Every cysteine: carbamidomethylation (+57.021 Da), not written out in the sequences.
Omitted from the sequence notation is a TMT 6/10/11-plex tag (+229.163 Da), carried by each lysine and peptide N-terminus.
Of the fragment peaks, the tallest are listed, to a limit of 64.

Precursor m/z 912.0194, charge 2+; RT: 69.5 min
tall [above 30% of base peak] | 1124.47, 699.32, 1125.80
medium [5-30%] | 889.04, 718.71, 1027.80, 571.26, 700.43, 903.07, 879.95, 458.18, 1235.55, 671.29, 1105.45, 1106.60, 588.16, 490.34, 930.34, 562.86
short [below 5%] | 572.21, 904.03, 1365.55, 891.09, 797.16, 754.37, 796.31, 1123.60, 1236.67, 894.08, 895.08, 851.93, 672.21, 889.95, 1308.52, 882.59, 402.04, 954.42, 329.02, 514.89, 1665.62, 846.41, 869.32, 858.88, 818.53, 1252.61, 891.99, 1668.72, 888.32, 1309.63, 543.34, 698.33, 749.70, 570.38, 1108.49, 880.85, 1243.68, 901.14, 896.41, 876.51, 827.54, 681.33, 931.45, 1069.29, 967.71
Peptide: VELQPPPDVENK 99%
Molecular formula: C76[13C]8H137N17[15N]2O25; Calculated monoisotopic mass: 1822.0242 Da; Precursor error: +0.0 ppm; Explained intensity: 62%; Cleavages seen: 8 of 11; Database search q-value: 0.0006; Source protein: MAP7 domain-containing protein 2 (Map7d2, A2AG50); Observed mass: 1822.024 Da; Order not shown by the fragments: P7-D8, V9-E10, N11-K12
Fragment annotation:
y2	490.34
y6	930.34
y7	1027.80
y8	1124.47
y8(2+)	562.86
y9	1252.61
y10	1365.55
b1	329.02
b2	458.18
b3	571.26
b4	699.32
b5	796.31
b8	1105.45
y9-17	1235.55
b4-18	681.33
a3	543.34
a4	671.29
parent-18(2+)	903.07
b3 iso1	572.21
b4 iso1	700.43
y6 iso1	931.45
y9-17 iso1	1236.67

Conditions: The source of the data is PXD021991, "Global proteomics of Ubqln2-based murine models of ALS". Species in the dataset: Homo sapiens and Mus musculus. Recorded for this sample: material: hippocampus; tmt channels: Ubqln2 knockout and wild type littermates mixed; method: TMT10-plex SPS-MS3, Orbitrap Fusion; fraction: 1. Protease: trypsin. Acquired with CID fragmentation. Fragment m/z values are accurate only to about 0.5.